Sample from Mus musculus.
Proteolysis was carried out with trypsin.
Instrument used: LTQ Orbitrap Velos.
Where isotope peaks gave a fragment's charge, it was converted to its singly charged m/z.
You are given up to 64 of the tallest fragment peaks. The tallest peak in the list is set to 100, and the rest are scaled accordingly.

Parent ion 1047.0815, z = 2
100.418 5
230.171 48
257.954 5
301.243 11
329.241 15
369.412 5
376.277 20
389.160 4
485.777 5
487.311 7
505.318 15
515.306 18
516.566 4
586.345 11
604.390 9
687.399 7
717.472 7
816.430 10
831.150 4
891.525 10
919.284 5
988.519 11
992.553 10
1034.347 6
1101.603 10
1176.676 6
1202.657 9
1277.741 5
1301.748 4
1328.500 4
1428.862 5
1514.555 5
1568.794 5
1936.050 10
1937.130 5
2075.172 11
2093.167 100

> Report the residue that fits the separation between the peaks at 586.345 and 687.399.
The gap amounts to 101.054; the matching residue is threonine (T) at residue mass 101.048.

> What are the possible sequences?
(tmt)-VGEATETALTC(pam)LVEK(tmt)
Assignment confidence: almost certain
Other contenders: n/a

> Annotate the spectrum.
376.28 y1 +K(tmt), 505.32 y2 +E, 604.39 y3 +V, 717.47 y4 +L, 891.53 y5 +C(pam), 992.55 y6 +T, 1176.68 y8 +AL, 1277.74 y9 +T, 329.24 b1 +(tmt)-V, 515.31 b3 +GE, 586.35 b4 +A, 687.40 b5 +T, 816.43 b6 +E, 988.52 b8 +TA, 1101.60 b9 +L, 1202.66 b10 +T, 301.24 a1, 487.31 a3, 2093.17 p, 230.17 intact tag

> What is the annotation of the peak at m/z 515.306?
m/z 515.306 is due to b3, that is, the first 3 residues (VGE), charge 1+.

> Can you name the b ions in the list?
b1, b3, b4, b5, b6, b8, b9 and b10.